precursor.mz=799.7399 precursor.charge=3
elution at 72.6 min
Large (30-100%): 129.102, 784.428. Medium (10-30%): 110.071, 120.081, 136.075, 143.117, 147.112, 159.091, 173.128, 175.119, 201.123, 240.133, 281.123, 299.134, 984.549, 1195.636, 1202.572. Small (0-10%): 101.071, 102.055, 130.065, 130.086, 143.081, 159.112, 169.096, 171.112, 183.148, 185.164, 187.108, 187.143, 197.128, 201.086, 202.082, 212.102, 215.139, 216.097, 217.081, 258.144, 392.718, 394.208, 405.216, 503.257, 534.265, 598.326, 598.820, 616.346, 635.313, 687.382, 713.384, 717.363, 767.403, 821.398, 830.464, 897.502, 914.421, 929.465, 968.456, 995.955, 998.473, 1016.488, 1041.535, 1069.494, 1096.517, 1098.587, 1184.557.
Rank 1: AVDAEKVSESWPNSLPAINVDR
Probability: 0.99
PTMs: none; Source protein: Peptidoglycan binding protein CsiV (VC_1887, Q9KQW1); Protein positions: 44-65; Species: Vibrio cholerae; Measured neutral mass: 2396.198 Da; Order not fixed by the main ion series: A1-V2, D3-V7, S8-E9, N19-D21
Annotated peaks: imm. E at 102.055, a_2 at 143.117, imm. W at 159.091, int VS-CO at 159.112, int PA at 169.096, b_2 at 171.112, int SL-CO at 173.128, y_1 at 175.119, int VS at 187.108, int AE at 201.086, int SL at 201.123, int NS at 202.082, int PN at 212.102, int SE at 217.081, a_3 at 258.144, int PNS-H2O at 281.123, int PNS at 299.134, y_7^2 at 392.718, y_4 at 503.257, y_11^2 at 598.326, y_5 at 616.346, y_6 at 687.382, b_7 at 713.384, y_7-NH3 at 767.403, y_7 at 784.428, y_8 at 897.502, b_9 at 929.465, y_9 at 984.549, b_10-H2O at 998.473, b_10 at 1016.488, y_10 at 1098.587, b_11-H2O at 1184.557, y_11 at 1195.636, b_11 at 1202.572

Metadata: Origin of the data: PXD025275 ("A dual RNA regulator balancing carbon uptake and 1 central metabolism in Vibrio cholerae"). Organism: Vibrio cholerae O1 biovar El Tor str. N16961. Protein cleavage by trypsin. The peptide ions were fragmented by HCD; the mass spectrometer was Q Exactive Plus.